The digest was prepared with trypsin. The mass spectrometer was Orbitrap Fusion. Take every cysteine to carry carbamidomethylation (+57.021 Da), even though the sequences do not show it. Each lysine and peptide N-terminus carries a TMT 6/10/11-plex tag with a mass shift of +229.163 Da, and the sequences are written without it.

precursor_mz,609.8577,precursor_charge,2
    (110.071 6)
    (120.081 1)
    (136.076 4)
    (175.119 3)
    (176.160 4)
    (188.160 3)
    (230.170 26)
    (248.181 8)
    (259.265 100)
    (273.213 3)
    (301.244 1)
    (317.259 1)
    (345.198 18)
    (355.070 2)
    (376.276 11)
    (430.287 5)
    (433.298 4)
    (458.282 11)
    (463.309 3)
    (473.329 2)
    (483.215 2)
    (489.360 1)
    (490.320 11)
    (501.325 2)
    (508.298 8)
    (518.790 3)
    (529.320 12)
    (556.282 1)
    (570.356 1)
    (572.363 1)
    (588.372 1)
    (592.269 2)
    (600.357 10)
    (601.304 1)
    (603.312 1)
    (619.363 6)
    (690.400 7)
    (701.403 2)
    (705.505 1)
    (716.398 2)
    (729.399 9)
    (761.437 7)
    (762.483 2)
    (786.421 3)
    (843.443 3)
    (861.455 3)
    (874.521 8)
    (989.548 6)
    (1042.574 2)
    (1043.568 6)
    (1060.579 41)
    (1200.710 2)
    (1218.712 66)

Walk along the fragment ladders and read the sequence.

In neutral form, the 2+ precursor at m/z 609.8577 has a mass of 1217.701 Da.

y ladder from the C-terminus, baseline water + proton = 19.018:
y1 376.276: +357.258 = K(+229.16)
y2 433.298: +57.022 = G
y3 490.320: +57.022 = G
y4 619.363: +129.043 = E
y5 690.400: +71.037 = A
y6 761.437: +71.037 = A
y7 874.521: +113.084 = L/I
Last y -> MH+ (whole peptide): 344.19 = tentatively D, after taking off the terminal +229.16

b ions, from the N-terminus, starting at a proton (1.007):
b1 345.198: +344.191 = tentatively D, after taking off the terminal +229.16
b2 458.282: +113.084 = L/I
b3 529.320: +71.038 = A
b4 600.357: +71.037 = A
b5 729.399: +129.042 = E
b6 786.421: +57.022 = G
b7 843.443: +57.022 = G
From the final b ion to the full peptide (MH+, water subtracted): 357.25 = K(+229.16)

From these steps alone: (344.191 Da)LAAEGGK. Mass does not tell L from I, so L stands for either.

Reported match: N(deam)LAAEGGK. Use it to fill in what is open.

(tmt)-N(deam) accounts for the 344.191 gap (calc. 344.190).
Calculated mass 1217.702 Da; observed 1217.701 Da.

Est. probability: 99%
Peak identities: 1218.712 = precursor, 230.170 = tag ion, 345.198 = b1, 529.320 = b3, 376.276 = y1, 490.320 = y3, 458.282 = b2, 600.357 = b4, 729.399 = b5, 874.521 = y7, 690.400 = y5, 761.437 = y6, 619.363 = y4, 430.287 = a2, 433.298 = y2, 786.421 = b6, 843.443 = b7, 701.403 = a5, 501.325 = a3, 572.363 = a4